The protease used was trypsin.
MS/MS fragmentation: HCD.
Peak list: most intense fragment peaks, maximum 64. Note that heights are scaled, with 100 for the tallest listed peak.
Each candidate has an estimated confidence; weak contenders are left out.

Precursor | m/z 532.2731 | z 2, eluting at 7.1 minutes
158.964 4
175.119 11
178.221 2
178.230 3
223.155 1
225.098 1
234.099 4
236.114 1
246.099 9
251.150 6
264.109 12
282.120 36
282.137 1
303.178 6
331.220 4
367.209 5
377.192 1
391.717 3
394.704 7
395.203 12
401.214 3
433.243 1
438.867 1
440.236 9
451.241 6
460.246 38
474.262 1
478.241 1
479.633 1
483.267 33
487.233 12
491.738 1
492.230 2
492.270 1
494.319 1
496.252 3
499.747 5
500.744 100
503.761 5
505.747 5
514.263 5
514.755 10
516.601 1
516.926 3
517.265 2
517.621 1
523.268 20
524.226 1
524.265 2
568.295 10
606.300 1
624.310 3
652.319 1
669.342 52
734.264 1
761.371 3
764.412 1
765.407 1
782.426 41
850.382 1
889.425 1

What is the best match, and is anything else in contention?
GSHLTQHQR
Probability correct: 99%

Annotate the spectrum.
175.12 y1 | 303.18 y2 | 440.24 y3 | 568.30 y4 | 669.34 y5 | 782.43 y6 | 391.72 y6^2 | 460.25 y7^2 | 503.76 y8^2 | 282.12 b3 | 395.20 b4 | 496.25 b5 | 624.31 b6 | 761.37 b7 | 889.43 b8 | 652.32 y5-NH3 | 764.41 y6-H2O | 765.41 y6-NH3 | 451.24 y7-H2O^2 | 264.11 b3-H2O | 377.19 b4-H2O | 478.24 b5-H2O | 606.30 b6-H2O | 367.21 a4 | 523.27 prec-H2O^2 | 223.16 internal-HL-CO | 225.10 internal-SH | 251.15 internal-HL

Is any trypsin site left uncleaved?
It has none.